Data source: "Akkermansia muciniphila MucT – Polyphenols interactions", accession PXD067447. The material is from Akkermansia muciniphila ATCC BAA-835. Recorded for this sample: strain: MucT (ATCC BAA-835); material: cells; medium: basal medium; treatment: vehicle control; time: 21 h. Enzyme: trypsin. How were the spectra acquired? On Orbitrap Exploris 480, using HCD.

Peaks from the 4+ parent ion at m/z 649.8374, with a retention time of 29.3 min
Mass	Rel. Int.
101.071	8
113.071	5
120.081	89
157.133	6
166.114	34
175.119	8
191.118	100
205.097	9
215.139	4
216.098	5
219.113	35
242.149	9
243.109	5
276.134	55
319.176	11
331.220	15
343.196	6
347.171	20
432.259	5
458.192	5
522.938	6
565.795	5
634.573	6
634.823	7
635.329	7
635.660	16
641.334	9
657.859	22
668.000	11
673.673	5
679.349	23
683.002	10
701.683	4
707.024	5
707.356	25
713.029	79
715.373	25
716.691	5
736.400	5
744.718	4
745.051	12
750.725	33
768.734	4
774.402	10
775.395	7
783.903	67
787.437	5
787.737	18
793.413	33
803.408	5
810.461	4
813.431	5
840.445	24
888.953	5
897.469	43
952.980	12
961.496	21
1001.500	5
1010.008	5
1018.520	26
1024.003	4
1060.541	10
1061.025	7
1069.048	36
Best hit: AFGAITNQNIHDALTAQGVEVDRR [very strong]
Modifications: none | Formula: C110H178N36O37 | Theoretical neutral mass: 2595.3154 Da | Error: +2.0 ppm | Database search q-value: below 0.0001 | Species: Akkermansia muciniphila
Peak labels:
191.12  a2
120.08  imm F
713.03  y19+++
783.90  y14++
276.13  b3
897.47  y16++
1069.05  y19++
219.11  b2
166.11  y2++
793.41  y22+++
750.73  y20+++
1018.52  y18++
715.37  y13++
840.45  y15++
679.35  y18+++
657.86  y12++
961.50  y17++
347.17  b4
331.22  y2
952.98  b19-H2O++
319.18  a4
774.40  y21+++
205.10  int. FG
641.33  y17+++
242.15  int. GAI
101.07  imm Q
175.12  y1
775.40  b15-H2O++
522.94  y14+++
343.20  int. GAIT
888.95  y16-NH3++
243.11  int. NQ
1010.01  y18-NH3++
216.10  int. TN
565.80  y10++
803.41  b8
215.14  int. IT